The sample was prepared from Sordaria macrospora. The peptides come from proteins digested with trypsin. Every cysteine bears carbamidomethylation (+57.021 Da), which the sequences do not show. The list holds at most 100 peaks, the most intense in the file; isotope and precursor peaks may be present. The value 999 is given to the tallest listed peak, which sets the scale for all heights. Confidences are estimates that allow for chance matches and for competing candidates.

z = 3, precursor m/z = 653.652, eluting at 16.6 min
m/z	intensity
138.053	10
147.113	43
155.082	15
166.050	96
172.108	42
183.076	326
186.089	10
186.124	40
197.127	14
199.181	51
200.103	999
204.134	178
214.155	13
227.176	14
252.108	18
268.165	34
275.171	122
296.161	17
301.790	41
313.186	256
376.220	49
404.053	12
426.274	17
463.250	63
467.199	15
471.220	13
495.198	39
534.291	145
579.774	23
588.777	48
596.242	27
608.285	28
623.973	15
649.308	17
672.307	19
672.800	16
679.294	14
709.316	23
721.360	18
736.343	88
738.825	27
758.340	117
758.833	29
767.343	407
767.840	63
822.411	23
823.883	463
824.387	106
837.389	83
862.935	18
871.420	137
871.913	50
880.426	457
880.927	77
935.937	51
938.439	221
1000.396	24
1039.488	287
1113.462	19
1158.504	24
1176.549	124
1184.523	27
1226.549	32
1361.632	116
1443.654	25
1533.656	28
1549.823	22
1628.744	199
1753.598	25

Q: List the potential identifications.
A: AQILGN[Deamidated]ANHTTTSDASTAGK (prob. 85%); or AQILGNAN[Deamidated]HTTTSDASTAGK (prob. 15%)
Localization is not certain.

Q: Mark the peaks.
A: 200.103 (b2), 823.883 (y17++), 880.426 (y18++), 767.343 (y16++), 183.076 (b2-NH3), 1039.488 (y11), 313.186 (b3), 938.439 (y10), 1628.744 (y17-H2O), 204.134 (y2), 534.291 (y6), 871.420 (y18-H2O++), 1176.549 (y12), 275.171 (y3), 758.340 (y16-H2O++), 1361.632 (y14), 824.387 (y17++ isotope), 736.343 (y8), 837.389 (y9), 880.927 (y18++ isotope), 767.840 (y16++ isotope), 463.250 (y5), 935.937 (y19-NH3++), 199.181 (int(IL-CO)), 376.220 (y4), 588.777 (y12++), 147.113 (y1), 172.108 (a2), 186.124 (y2-H2O), 1533.656 (y16), 738.825 (y15++), 579.774 (y12-H2O++), 672.307 (y14-H2O++), 252.108 (int(NH)), 649.308 (y7), 426.274 (b4), 296.161 (b3-NH3), 672.800 (y14-NH3++), 227.176 (int(IL)), 186.089 (int(AN))